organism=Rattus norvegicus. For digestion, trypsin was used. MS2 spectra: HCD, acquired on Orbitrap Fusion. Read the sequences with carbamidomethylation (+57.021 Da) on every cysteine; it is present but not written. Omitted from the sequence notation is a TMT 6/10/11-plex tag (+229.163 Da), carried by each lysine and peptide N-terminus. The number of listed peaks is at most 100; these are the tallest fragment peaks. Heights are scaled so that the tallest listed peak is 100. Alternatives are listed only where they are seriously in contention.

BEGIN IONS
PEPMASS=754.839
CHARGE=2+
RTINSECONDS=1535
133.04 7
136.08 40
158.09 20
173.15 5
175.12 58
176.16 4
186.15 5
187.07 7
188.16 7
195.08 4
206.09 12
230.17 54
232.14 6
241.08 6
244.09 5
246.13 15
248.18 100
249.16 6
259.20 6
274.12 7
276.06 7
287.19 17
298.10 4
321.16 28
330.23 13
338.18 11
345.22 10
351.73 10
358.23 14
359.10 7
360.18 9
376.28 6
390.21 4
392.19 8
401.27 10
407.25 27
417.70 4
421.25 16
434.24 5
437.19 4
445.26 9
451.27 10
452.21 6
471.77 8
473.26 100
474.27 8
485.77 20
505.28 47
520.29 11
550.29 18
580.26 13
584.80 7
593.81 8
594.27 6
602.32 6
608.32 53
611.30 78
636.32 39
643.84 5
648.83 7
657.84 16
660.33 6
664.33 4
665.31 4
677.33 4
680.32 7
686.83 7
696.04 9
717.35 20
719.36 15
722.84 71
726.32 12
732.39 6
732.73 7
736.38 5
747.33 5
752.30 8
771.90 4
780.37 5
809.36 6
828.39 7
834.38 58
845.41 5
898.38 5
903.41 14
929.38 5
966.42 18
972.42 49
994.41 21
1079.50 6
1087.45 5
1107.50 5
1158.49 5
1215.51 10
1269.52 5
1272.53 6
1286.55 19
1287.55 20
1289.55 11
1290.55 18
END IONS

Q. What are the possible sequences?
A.
- GADYM[Oxidation]DCLYR, 0.99

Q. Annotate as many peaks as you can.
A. 133.04 = immonium C(cam), 136.08 = immonium Y, 158.09 = y1-NH3+, 175.12 = y1+, 230.17 = intact tag, 259.20 = a1+, 287.19 = b1+, 321.16 = y2-NH3+, 330.23 = a2+, 338.18 = y2+, 358.23 = b2+, 434.24 = y3-NH3+, 437.19 = y6++, 445.26 = a3+, 451.27 = y3+, 473.26 = b3+, 594.27 = y4-NH3+, 608.32 = a4+, 611.30 = y4+, 636.32 = b4+, 719.36 = b5-CH4SO+, 722.84 = p-CH4SO++, 726.32 = y5+, 809.36 = y6-CH4SO+, 834.38 = b6-CH4SO+, 898.38 = b6+, 972.42 = y7-CH4SO+, 994.41 = b7-CH4SO+, 1087.45 = y8-CH4SO+, 1107.50 = b8-CH4SO+, 1158.49 = y9-CH4SO+

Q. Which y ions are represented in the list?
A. y1, y2, y3, y4, y5 and y6.

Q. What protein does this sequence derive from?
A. Cullin 2 (Cul2, D4A0H4), residues 97 to 106 (shared; other genes: 1).

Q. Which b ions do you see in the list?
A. b1, b2, b3, b4 and b6.

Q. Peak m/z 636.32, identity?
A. At m/z 636.32: b4+, corresponding to the first 4 residues (GADY), charge 1+.